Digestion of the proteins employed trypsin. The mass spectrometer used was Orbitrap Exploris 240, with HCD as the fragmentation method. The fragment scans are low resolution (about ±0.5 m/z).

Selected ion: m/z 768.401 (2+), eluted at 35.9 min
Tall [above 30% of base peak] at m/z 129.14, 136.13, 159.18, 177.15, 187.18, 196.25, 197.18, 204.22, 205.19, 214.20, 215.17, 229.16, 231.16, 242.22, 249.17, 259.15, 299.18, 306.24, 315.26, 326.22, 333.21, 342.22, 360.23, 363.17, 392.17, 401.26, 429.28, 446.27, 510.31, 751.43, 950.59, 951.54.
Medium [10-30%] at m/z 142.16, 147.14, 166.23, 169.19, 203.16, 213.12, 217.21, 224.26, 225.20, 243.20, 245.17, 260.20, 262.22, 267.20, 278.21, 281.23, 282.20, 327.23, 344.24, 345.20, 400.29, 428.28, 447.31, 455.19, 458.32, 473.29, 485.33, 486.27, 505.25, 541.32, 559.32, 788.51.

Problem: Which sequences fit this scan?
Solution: LTEEIYNNILEGK
Est. probability: 0.99

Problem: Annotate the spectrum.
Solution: 197.18 [b2-H2O] | 204.22 [y2] | 187.18 [a2] | 446.27 [y4] | 950.59 [y8] | 136.13 [Imm-Y] | 326.22 [b3-H2O] | 129.14 [y1-H2O] | 333.21 [y3] | 428.28 [y4-H2O] | 344.24 [b3] | 541.32 [y5-H2O] | 455.19 [b4-H2O] | 147.14 [y1] | 473.29 [b4] | 559.32 [y5]

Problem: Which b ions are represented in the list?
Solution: b3 and b4.

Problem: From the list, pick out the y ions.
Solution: y1, y2, y3, y4, y5 and y8.